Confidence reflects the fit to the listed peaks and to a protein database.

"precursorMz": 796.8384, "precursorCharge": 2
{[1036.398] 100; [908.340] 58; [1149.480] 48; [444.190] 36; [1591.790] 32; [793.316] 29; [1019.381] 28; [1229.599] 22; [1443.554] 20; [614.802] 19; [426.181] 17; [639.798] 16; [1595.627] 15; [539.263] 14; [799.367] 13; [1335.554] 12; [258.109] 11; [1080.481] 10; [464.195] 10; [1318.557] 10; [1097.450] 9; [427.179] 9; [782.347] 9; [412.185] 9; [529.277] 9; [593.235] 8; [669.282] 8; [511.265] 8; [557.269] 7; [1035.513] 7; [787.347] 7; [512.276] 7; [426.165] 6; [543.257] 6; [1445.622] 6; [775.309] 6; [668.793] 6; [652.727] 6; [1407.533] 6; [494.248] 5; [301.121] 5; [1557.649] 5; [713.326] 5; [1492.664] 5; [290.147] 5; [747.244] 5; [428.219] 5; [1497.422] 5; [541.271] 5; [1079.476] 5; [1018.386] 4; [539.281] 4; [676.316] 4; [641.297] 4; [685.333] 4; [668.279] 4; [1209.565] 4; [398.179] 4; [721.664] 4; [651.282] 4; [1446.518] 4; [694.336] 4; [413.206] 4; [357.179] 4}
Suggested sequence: EQWIQDAEEC[+71.0371]DR - firm
Modifications: propionamide on C10
Formula: C65H97N19O26S
Theoretical neutral mass: 1591.6573 Da
Protein: Pre-mRNA-processing factor 6 (PRPF6, O94906)
Location: 504-515
Precursor neutral mass: 1591.662 Da
Fragment ions:
258.109	b2
290.147	y2
357.179	int IQD
426.181	b3-H2O
444.190	b3
464.195	y3
529.277	a4
539.263	b4-H2O
543.257	int WIQD
557.269	b4
593.235	y4
668.279	y10++
685.333	b5
775.309	y6-H2O
782.347	b6-H2O
793.316	y6
908.340	y7
1018.386	y8-H2O
1019.381	y8-NH3
1036.398	y8
1149.480	y9
1318.557	y10-NH3
1335.554	y10
1445.622	y11-H2O

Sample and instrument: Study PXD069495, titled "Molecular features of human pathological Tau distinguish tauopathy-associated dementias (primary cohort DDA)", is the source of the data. organism=Homo sapiens. Sample conditions: material: cerebral cortex; clinical group: chronic traumatic encephalopathy; extract: sarkosyl-insoluble fraction. Enzyme: trypsin. Mass spectrometer used: timsTOF Pro.